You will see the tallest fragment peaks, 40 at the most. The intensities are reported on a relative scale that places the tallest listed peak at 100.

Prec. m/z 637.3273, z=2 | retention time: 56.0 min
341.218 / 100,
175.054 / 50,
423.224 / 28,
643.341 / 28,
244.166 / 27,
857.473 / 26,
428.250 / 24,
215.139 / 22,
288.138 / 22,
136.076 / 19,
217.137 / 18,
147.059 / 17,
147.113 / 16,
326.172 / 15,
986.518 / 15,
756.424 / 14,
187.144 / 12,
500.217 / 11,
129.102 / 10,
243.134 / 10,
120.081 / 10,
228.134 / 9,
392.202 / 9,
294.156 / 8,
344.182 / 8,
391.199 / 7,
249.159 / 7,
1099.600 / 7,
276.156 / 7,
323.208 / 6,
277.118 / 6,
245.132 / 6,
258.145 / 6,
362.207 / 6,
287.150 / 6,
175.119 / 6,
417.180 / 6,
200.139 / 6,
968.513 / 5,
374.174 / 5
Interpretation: (carb)-MLETLSQSPPK, 99%
Elemental formula: C54H92N14O19S
Calculated mass: 1272.6384 Da
Error: +1.3 ppm
Explained intensity: 73%
Bond coverage: 9 of 10
Organism: Homo sapiens
What each peak is: y1 +K 147.113, y2 +P 244.166, y3 +P 341.218, y4 +S 428.250, y6 +SQ 643.341, y7 +L 756.424, y8 +T 857.473, y9 +E 986.518, y10 +L 1099.600, b1 +(carb)-M 175.054, b2 +L 288.138, b3 +E 417.180, y1-H2O 129.102, y3-H2O 323.208, y9-H2O 968.513, b4-H2O 500.217, a1 147.059, int(TL-CO) 187.144, int(TL) 215.139, int(LE) 243.134, int(LET-H2O) 326.172, int(LET) 344.182

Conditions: organism=Homo sapiens. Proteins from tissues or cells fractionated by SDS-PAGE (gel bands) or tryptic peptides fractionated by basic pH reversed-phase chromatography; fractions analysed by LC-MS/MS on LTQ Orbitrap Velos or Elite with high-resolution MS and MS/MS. Sample details: clinical group: histologically normal; time: adult; material: monocytes; extract: basic reversed-phase peptide fractionation; method: basic reversed-phase fractionation, LTQ Orbitrap Elite; fraction: 27. Fragmentation mode: HCD.